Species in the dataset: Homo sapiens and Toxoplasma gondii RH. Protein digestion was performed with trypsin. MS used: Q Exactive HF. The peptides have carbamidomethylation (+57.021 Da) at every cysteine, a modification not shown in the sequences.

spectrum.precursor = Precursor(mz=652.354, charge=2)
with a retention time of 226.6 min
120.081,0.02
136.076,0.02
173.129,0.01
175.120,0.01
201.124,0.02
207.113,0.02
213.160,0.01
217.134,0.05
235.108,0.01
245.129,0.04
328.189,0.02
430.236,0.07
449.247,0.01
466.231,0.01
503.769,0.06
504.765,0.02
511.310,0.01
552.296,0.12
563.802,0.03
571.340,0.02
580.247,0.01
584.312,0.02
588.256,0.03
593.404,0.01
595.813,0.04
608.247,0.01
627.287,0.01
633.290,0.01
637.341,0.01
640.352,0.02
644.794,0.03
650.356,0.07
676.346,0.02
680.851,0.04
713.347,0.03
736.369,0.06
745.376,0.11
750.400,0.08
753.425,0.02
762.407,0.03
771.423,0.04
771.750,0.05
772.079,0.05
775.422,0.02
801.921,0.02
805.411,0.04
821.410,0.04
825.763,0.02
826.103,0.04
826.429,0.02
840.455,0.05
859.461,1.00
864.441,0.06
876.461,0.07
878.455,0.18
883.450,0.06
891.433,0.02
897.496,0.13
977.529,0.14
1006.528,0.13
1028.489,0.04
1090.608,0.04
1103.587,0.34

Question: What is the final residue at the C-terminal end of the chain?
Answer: It is lysine (K).

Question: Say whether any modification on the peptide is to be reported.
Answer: No.

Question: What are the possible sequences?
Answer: ISPFPMELLEK (confidence 0.99)

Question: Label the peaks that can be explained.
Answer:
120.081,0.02 immonium F
136.076,0.02 unassigned
173.129,0.01 a2
175.120,0.01 unassigned
201.124,0.02 b2
207.113,0.02 unassigned
213.160,0.01 unassigned
217.134,0.05 internal PF-CO
235.108,0.01 unassigned
245.129,0.04 internal PF
328.189,0.02 unassigned
430.236,0.07 y7²⁺
449.247,0.01 unassigned
466.231,0.01 unassigned
503.769,0.06 y8²⁺
504.765,0.02 unassigned
511.310,0.01 unassigned
552.296,0.12 y9²⁺
563.802,0.03 unassigned
571.340,0.02 unassigned
580.247,0.01 unassigned
584.312,0.02 internal PMELL
588.256,0.03 unassigned
593.404,0.01 unassigned
595.813,0.04 y10²⁺
608.247,0.01 unassigned
627.287,0.01 unassigned
633.290,0.01 unassigned
637.341,0.01 unassigned
640.352,0.02 unassigned
644.794,0.03 unassigned
650.356,0.07 unassigned
676.346,0.02 unassigned
680.851,0.04 unassigned
713.347,0.03 unassigned
736.369,0.06 unassigned
745.376,0.11 y6-NH3
750.400,0.08 unassigned
753.425,0.02 unassigned
762.407,0.03 y6
771.423,0.04 unassigned
771.750,0.05 unassigned
772.079,0.05 unassigned
775.422,0.02 unassigned
801.921,0.02 unassigned
805.411,0.04 unassigned
821.410,0.04 unassigned
825.763,0.02 unassigned
826.103,0.04 unassigned
826.429,0.02 unassigned
840.455,0.05 unassigned
859.461,1.00 y7
864.441,0.06 unassigned
876.461,0.07 unassigned
878.455,0.18 unassigned
883.450,0.06 unassigned
891.433,0.02 unassigned
897.496,0.13 unassigned
977.529,0.14 unassigned
1006.528,0.13 y8
1028.489,0.04 unassigned
1090.608,0.04 unassigned
1103.587,0.34 y9

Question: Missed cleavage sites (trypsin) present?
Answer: None present.

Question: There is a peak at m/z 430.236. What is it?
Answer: m/z 430.236 is y7²⁺: the last 7 residues (PMELLEK), charge 2+.

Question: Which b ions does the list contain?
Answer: b2.

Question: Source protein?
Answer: Apical membrane antigen 1 (AMA1, B6KAM0, Toxoplasma gondii), residues 171 to 181.